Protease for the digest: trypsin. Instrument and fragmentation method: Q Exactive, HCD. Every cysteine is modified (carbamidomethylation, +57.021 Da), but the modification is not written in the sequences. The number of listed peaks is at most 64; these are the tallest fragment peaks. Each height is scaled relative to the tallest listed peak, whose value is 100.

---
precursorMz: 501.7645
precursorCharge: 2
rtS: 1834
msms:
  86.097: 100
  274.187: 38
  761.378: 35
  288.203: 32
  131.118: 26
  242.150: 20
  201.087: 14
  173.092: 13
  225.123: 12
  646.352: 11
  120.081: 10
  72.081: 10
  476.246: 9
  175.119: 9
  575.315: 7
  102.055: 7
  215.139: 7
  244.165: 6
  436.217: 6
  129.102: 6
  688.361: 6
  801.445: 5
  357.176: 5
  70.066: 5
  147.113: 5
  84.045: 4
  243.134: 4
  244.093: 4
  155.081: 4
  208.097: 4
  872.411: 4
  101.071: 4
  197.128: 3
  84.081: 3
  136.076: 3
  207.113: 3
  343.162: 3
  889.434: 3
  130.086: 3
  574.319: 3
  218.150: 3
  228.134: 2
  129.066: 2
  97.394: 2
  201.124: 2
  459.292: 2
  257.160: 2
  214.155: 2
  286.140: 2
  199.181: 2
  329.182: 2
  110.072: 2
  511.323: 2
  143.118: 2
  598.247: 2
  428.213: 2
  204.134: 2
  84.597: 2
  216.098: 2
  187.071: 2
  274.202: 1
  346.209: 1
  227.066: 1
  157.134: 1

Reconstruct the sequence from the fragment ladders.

Precursor at m/z 501.7645 and 2+, hence neutral mass 1001.514 Da.

For the y series, read from the C-terminus and start from water plus a proton (19.018):
y1 175.119: +156.101 = R
y2 274.187: +99.068 = V
y4 476.246: +202.059 = a gap that may be A + M, or D + S (this step gives no order)
y5 575.315: +99.069 = V
y6 646.352: +71.037 = A
y7 761.378: +115.026 = D
y8 889.434: +128.056 = Q
End of the y ladder to MH+: 113.09 = L/I

b fragments, read from the N-terminus, starting with one proton (1.007):
b2 242.150: +241.143 = a gap that may be L/I + Q (this step gives no order)
b3 357.176: +115.026 = D
b4 428.213: +71.037 = A

Partial sequence: LQDAV<gap 202.059>VR. L stands for leucine or isoleucine, which have the same mass.

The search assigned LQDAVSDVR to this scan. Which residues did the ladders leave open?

Gap 202.059 -> SD (202.059)
Calculated mass 1001.514 Da; observed 1001.514 Da.

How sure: 0.99
Matched peaks:
  86.097 Imm-L/I
  274.187 y2
  761.378 y7
  242.150 b2
  225.123 b2-NH3
  646.352 y6
  72.081 Imm-V
  476.246 y4
  175.119 y1
  575.315 y5
  436.217 y8-H2O++
  357.176 b3
  84.045 Imm-Q-NH3
  244.093 internal-QD
  872.411 y8-NH3
  101.071 Imm-Q
  889.434 y8
  257.160 y2-NH3
  214.155 a2
  286.140 internal-DAV
  329.182 a3
  428.213 b4
  216.098 internal-QD-CO
  187.071 internal-DA